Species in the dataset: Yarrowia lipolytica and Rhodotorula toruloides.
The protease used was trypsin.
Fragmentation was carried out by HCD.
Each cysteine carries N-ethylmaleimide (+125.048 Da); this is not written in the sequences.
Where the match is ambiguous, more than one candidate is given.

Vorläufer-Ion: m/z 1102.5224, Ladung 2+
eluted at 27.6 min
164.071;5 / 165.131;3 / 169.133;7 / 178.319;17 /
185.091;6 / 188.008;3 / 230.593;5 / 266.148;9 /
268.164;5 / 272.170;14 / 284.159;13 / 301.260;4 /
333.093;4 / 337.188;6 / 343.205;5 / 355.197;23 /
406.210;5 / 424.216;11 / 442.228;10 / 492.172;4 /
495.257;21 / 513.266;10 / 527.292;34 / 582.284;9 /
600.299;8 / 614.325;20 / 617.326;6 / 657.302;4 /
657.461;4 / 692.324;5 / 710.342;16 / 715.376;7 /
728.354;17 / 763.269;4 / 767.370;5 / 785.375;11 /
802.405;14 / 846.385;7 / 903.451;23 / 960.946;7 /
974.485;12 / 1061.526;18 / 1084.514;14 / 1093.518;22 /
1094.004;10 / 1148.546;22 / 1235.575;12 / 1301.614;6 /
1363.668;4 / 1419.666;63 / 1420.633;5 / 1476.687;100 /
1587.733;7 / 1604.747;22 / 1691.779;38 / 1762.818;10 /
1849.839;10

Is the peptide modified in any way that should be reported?
The answer is no.

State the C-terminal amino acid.
R (arginine).

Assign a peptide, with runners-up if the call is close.
- SPVASASQGPSSSSATSTSPSAPR (99%)

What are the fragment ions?
  185.091 b2
  266.148 b3-H2O
  268.164 int PVA
  272.170 y2
  284.159 b3
  337.188 b4-H2O
  343.205 y3
  355.197 b4
  424.216 b5-H2O
  442.228 b5
  495.257 b6-H2O
  513.266 b6
  527.292 y5
  582.284 b7-H2O
  600.299 b7
  614.325 y6
  710.342 y15++
  715.376 y7
  728.354 b8
  767.370 b9-H2O
  785.375 b9
  802.405 y8
  846.385 y18++
  903.451 y9
  960.946 y21++
  974.485 y10
  1061.526 y11
  1093.518 prec-H2O++
  1094.004 prec-NH3++
  1148.546 y12
  1235.575 y13
  1419.666 y15
  1476.687 y16
  1587.733 y17-NH3
  1604.747 y17
  1691.779 y18
  1762.818 y19
  1849.839 y20

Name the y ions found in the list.
y2, y3, y5, y6, y7, y8, y9, y10, y11, y12, y13, y15, y16, y17, y18, y19, y20 and y21.

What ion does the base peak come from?
The peak at m/z 1476.687 is y16: the last 16 residues (GPSSSSATSTSPSAPR), charge 1+.

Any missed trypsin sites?
Zero missed sites.

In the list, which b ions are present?
b2, b3, b4, b5, b6, b7, b8 and b9.